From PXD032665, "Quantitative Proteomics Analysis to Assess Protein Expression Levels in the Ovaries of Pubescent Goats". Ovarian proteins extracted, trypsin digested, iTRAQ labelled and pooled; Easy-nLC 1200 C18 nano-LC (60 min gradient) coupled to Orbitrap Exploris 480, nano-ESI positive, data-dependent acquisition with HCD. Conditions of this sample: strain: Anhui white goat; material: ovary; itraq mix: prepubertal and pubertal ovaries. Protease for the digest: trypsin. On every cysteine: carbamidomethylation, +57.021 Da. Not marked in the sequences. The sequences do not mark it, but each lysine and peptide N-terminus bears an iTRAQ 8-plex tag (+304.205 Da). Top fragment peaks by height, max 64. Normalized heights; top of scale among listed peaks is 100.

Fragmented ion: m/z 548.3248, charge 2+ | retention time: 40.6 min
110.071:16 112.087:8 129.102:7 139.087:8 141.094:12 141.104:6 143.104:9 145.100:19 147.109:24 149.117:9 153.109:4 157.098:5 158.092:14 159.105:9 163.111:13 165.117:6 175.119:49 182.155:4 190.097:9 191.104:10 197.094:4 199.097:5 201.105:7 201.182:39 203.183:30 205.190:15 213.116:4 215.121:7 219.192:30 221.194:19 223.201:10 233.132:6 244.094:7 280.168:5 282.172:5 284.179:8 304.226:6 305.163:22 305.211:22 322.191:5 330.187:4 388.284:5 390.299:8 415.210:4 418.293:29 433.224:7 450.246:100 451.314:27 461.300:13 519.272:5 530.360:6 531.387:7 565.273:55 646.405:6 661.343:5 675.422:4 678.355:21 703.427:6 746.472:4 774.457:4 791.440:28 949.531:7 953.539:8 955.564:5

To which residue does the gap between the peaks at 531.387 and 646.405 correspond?
Difference 115.018, in line with asparagine (N) with deamidation (residue mass 115.027).

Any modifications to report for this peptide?
Yes, as follows: deamidation on N3.

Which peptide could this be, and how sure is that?
ILN(deam)GAFR, probability 0.99

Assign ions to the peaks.
R-NH3 immonium at 112.087 | y1-NH3 at 158.092 | y1 at 175.119 | int N(deam)GA at 244.094 | y2-NH3 at 305.163 | tag ion at 305.211 | y2 at 322.191 | a1 at 390.299 | b1 at 418.293 | y4-NH3 at 433.224 | y4 at 450.246 | b2 at 531.387 | y5 at 565.273 | b3 at 646.405 | y6 at 678.355 | b4 at 703.427 | a5 at 746.472 | b5 at 774.457

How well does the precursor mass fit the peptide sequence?
The mass error is -3.7 ppm, as the calculated m/z is 548.3268.